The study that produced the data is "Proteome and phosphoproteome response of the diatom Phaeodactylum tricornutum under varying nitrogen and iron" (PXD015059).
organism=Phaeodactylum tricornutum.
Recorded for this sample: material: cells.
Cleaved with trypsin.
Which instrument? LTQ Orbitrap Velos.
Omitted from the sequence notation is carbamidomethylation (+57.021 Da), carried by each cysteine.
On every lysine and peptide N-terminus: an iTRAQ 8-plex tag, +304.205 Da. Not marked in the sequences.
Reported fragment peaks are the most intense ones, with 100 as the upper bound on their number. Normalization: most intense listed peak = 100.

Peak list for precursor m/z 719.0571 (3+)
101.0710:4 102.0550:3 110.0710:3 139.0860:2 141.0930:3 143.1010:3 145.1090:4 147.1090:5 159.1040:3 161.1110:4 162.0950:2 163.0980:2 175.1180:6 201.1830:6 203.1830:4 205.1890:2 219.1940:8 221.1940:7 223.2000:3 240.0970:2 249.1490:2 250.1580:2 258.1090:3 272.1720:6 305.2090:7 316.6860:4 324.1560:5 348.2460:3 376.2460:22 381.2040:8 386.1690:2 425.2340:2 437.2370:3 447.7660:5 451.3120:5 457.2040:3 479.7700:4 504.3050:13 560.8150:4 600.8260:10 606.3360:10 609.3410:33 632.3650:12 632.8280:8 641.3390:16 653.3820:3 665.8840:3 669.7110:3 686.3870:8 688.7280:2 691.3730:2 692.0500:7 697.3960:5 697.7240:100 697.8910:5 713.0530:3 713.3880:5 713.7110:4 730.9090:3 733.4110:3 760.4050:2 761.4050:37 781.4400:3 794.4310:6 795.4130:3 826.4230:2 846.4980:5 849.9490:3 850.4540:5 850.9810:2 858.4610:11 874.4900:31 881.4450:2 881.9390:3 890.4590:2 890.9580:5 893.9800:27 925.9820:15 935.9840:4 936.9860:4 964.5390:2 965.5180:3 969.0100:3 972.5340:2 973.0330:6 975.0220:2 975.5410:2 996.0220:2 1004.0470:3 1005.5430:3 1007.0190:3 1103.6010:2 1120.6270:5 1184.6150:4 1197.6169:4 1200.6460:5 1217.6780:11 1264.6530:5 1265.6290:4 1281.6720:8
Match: AQQEIPPELQAM[Oxidation]ARPR [0.99]
Monoisotopic mass: 2154.1522 Da
Explained intensity: 58%
Source protein: Helicase C-terminal domain-containing protein (PTTT1_LOCUS30320, A0A8J9SZ15)
Protein's organism: Phaeodactylum tricornutum
Neutral mass: 2154.149 Da
Residues whose order the peaks leave open: P7-E8, L9-M12, A13-R14
Fragment matches:
  101.0710 imm Q
  102.0550 imm E
  175.1180 y1
  250.1580 y4^2
  272.1720 y2
  305.2090 cleaved tag
  324.1560 int(PPE)
  376.2460 b1
  437.2370 int(EIPP)
  447.7660 y8-CH4SO^2
  479.7700 y8^2
  504.3050 b2
  609.3410 y11-CH4SO^2
  632.3650 b3
  632.8280 y11-NH3^2
  641.3390 y11^2
  653.3820 y6-CH4SO
  697.7240 p-CH4SO^3
  713.0530 p-H2O^3
  713.3880 p-NH3^3
  733.4110 a4
  761.4050 b4
  781.4400 y7-CH4SO
  794.4310 y14-CH4SO^2
  826.4230 y14^2
  846.4980 a5
  858.4610 y15-CH4SO^2
  874.4900 b5
  881.4450 y15-H2O^2
  881.9390 y15-NH3^2
  890.4590 y15^2
  1184.6150 y10
  1217.6780 y11-CH4SO
  1264.6530 y11-NH3
  1281.6720 y11